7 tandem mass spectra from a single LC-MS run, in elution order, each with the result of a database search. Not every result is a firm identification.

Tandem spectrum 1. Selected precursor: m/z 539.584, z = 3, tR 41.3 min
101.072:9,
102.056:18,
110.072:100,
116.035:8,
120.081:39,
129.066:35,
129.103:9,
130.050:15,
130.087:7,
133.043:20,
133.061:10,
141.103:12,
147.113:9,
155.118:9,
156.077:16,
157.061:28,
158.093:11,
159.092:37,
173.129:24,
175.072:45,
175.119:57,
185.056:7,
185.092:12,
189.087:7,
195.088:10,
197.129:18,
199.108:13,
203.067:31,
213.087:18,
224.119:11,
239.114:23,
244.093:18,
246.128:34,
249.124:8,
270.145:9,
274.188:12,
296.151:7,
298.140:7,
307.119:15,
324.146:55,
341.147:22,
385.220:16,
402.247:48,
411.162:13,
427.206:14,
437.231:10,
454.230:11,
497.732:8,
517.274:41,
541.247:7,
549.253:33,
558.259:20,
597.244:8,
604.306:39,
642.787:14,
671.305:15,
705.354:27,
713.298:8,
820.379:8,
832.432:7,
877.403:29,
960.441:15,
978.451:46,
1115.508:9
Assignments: 175.119 (y1 +R) | 274.188 (y2 +V) | 402.247 (y3 +Q) | 517.274 (y4 +D) | 604.306 (y5 +S) | 705.354 (y6 +T) | 820.379 (y7 +D) | 877.403 (y8 +G) | 978.451 (y9 +T) | 1115.508 (y10 +H) | 558.259 (y10++) | 203.067 (b2 +N(deam)S) | 158.093 (y1-NH3) | 385.220 (y3-NH3) | 960.441 (y9-H2O) | 549.253 (y10-H2O++) | 642.787 (y11-NH3++) | 185.056 (b2-H2O) | 298.140 (b3-H2O) | 713.298 (b13-NH3++) | 175.072 (a2) | 189.087 (int(TS)) | 239.114 (int(HT)) | 244.093 (int(DQ)) | 296.151 (int(WH-CO)) | 324.146 (int(WH)) | 411.162 (int(HTGD)) | 437.231 (int(LWH)) | 101.072 (immonium Q) | 110.072 (immonium H) | 159.092 (immonium W)
Potential peptides:
1. N(deam)SLWHTGDTSDQVR, probability 98%
Mods: deamidation on N1
Calculated monoisotopic mass: 1615.7227 Da
Share of listed intensity explained: 62%
Cleavages seen: 11 of 13
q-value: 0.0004
Observed mass: 1615.730 Da

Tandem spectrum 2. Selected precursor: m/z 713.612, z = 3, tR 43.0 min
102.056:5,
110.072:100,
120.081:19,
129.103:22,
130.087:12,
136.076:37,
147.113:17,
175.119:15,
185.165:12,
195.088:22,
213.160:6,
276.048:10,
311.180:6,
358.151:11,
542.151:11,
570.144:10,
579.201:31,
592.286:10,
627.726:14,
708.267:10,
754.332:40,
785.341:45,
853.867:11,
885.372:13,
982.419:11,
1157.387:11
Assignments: 175.119 (y1 +R) | 754.332 (y6) | 885.372 (y7 +M) | 982.419 (y8 +P) | 785.341 (y13++) | 853.867 (y14++ +H) | 570.144 (b4) | 1157.387 (b9) | 579.201 (b9++) | 627.726 (b10++ +P) | 276.048 (a2) | 542.151 (a4) | 195.088 (int(HG)) | 102.056 (immonium E) | 110.072 (immonium H) | 120.081 (immonium F)
Potential peptides:
1. C(pyrocam)C(cam)EHGMRENPMGFSC(cam)QR, probability 40%
Observed mass: 2137.814 Da

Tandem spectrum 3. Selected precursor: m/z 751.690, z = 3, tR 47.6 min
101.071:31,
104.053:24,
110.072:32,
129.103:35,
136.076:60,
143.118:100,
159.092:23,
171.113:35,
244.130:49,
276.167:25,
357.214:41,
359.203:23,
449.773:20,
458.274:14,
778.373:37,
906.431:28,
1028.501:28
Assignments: 244.130 (y2 +N(-nh3)K) | 357.214 (y3 +I) | 778.373 (y7) | 906.431 (y8 +Q) | 171.113 (b2 +AV) | 1028.501 (b9) | 129.103 (y1-H2O) | 143.118 (a2) | 101.071 (immonium Q) | 104.053 (immonium M) | 136.076 (immonium Y)
Potential peptides:
1. AVSDRELQEMSTQGSNYIN(-nh3)K, probability 35%
Observed mass: 2252.048 Da

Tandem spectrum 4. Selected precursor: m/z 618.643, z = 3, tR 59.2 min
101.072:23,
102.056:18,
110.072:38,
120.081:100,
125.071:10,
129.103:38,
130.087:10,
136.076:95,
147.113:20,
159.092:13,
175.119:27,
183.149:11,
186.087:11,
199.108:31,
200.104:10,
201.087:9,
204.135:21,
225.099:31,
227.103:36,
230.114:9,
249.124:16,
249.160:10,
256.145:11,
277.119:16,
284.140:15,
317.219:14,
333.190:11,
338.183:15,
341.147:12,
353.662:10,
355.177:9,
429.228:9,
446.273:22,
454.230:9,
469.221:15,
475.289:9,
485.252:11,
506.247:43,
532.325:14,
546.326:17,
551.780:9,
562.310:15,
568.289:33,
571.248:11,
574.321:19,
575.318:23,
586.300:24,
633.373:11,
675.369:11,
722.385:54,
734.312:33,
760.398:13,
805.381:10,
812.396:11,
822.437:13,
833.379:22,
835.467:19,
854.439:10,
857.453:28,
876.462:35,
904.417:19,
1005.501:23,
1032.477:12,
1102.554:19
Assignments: 147.113 (y1 +K) | 204.135 (y2 +G) | 317.219 (y3 +L) | 475.289 (y5 +SA) | 546.326 (y6 +A) | 675.369 (y7 +E) | 822.437 (y8 +F) | 571.248 (b5) | 734.312 (b6 +Y) | 833.379 (b7 +V) | 904.417 (b8 +A) | 1032.477 (b9 +Q) | 129.103 (y1-H2O) | 130.087 (y1-NH3) | 277.119 (b5-H2O++) | 201.087 (a2) | 805.381 (a7) | 230.114 (int(ASA)) | 101.072 (immonium Q) | 102.056 (immonium E) | 120.081 (immonium F) | 136.076 (immonium Y)
Potential peptides:
1. (+26)-DSGREYVAQFEASALGK, probability 65%
Observed mass: 1852.907 Da

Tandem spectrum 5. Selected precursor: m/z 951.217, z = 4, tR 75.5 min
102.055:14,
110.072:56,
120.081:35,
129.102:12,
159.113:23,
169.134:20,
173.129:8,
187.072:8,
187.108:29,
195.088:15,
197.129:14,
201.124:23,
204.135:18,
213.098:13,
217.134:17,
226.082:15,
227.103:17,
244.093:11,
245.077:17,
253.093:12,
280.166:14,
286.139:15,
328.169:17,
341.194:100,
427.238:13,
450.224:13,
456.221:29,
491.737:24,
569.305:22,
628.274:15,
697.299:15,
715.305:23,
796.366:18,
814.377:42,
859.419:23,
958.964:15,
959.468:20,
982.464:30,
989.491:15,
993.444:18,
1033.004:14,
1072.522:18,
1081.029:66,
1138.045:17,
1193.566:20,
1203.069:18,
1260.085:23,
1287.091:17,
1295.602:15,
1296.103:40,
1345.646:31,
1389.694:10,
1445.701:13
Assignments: 204.135 (y2 +GK) | 341.194 (y3 +H) | 456.221 (y4 +D) | 569.305 (y5 +L) | 989.491 (y8 +C(cam)FI) | 859.419 (y15++) | 958.964 (y17++ +AQ) | 1081.029 (y19++ +PF) | 1138.045 (y20++ +N) | 1260.085 (y22++ +DE) | 1295.602 (y23++ +A) | 187.108 (b2 +VS) | 715.305 (b8) | 814.377 (b9 +V) | 129.102 (y1-H2O) | 1072.522 (y19-NH3++) | 1193.566 (y21-H2O++) | 1287.091 (y23-NH3++) | 697.299 (b8-H2O) | 796.366 (b9-H2O) | 982.464 (b11-H2O) | 159.113 (a2) | 173.129 (int(SL-CO)) | 187.072 (int(AD)) | 195.088 (int(HG)) | 201.124 (int(SL)) | 226.082 (int(EN-H2O)) | 244.093 (int(EN)) | 245.077 (int(DE)) | 253.093 (int(DH)) | 286.139 (int(VAD)) | 328.169 (int(PMV)) | 427.238 (int(PMVV)) | 102.055 (immonium E) | 110.072 (immonium H) | 120.081 (immonium F) | 959.468 (y17++ M+1) | 1296.103 (y23++ M+1)
Potential peptides:
1. VSN(deam)GAGPMVVSLVADENPFAQGALRSEDC(cam)FILDHGK, probability 35%
Observed mass: 3800.839 Da

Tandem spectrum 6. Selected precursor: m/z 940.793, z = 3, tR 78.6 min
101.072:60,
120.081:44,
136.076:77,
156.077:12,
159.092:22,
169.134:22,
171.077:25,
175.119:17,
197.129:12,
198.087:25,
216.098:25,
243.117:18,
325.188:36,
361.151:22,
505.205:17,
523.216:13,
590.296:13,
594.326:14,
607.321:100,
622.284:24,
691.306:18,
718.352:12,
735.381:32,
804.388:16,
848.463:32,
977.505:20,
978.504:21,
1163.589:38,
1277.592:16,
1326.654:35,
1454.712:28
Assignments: 175.119 (y1 +R) | 607.321 (y5) | 735.381 (y6 +Q) | 848.463 (y7 +I) | 977.505 (y8 +E) | 1163.589 (y9 +W) | 1326.654 (y10 +Y) | 1454.712 (y11 +Q) | 216.098 (b2 +(cam)-AS) | 523.216 (b5 +YSG) | 622.284 (b6 +V) | 590.296 (y5-NH3) | 718.352 (y6-NH3) | 198.087 (b2-H2O) | 361.151 (b3-H2O) | 505.205 (b5-H2O) | 691.306 (b7-H2O) | 804.388 (b8-H2O) | 101.072 (a1) | 169.134 (int(PV-CO)) | 197.129 (int(PV)) | 325.188 (int(PVQ)) | 120.081 (immonium F) | 136.076 (immonium Y) | 159.092 (immonium W) | 978.504 (y8 M+1)
Potential peptides:
1. (cam)-ASYSGVSLFSNPVQYWEIQPSTFR, probability 40%
Observed mass: 2819.357 Da

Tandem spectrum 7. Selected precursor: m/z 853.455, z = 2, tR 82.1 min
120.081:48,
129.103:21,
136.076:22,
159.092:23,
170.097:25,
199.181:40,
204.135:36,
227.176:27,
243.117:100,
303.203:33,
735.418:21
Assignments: 204.135 (y2 +GK) | 303.203 (y3 +V) | 735.418 (y6 +FVW) | 227.176 (b2 +LL) | 129.103 (y1-H2O) | 199.181 (a2) | 120.081 (immonium F) | 159.092 (immonium W)
Potential peptides:
1. LLDTWDQVFVWVGK, probability 90%
Mods: none
Calculated monoisotopic mass: 1704.8875 Da
Share of listed intensity explained: 63%
Cleavages seen: 4 of 13
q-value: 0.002
Observed mass: 1704.895 Da

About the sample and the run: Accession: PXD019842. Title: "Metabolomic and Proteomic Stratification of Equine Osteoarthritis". Species of origin: Equus caballus. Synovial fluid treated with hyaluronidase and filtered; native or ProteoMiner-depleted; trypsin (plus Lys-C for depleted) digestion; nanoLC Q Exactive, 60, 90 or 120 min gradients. The digestion used trypsin. Acquisition instrument: Q Exactive.